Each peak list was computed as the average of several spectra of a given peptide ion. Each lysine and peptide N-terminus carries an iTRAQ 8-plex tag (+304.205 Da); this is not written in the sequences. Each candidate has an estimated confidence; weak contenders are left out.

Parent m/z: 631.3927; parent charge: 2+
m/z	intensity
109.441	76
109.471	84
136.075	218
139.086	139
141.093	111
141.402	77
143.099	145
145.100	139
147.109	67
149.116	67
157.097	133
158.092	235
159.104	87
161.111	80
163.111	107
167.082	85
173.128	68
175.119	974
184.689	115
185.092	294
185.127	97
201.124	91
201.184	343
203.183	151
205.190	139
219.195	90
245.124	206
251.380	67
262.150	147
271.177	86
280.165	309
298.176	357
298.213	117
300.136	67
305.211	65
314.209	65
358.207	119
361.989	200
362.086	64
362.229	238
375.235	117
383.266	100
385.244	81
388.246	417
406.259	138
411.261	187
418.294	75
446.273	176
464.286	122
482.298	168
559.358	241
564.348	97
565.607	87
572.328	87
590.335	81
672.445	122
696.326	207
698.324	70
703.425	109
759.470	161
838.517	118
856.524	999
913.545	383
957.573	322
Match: TPSILALSR (confident)
Mods: only the fixed ones
Explained intensity: 50%
Cleavages seen: 8 of 8
Protein: Transketolase-1, chloroplastic (TKL-1, Q8RWV0)
Taxon: Arabidopsis thaliana
Order not shown by the fragments: none
Explained peaks: y1 (175.119) | y2 (262.150) | y3 (375.235) | y4 (446.273) | y5 (559.358) | y6 (672.445) | y7 (759.470) | y8 (856.524) | b1 (406.259) | b3 (590.335) | b4 (703.425) | y1-NH3 (158.092) | y2-NH3 (245.124) | y3-NH3 (358.207) | y5-H2O++ (271.177) | y8-H2O (838.517) | b3-H2O (572.328) | int(PSI-H2O) (280.165) | int(PSI) (298.176) | int(ILA) (298.213) | int(SIL) (314.209) | int(SILA) (385.244) | int(PSIL) (411.261) | int(PSILA) (482.298) | whole tag (305.211)

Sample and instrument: This sample is of Arabidopsis thaliana origin. MS/MS fragmentation: HCD.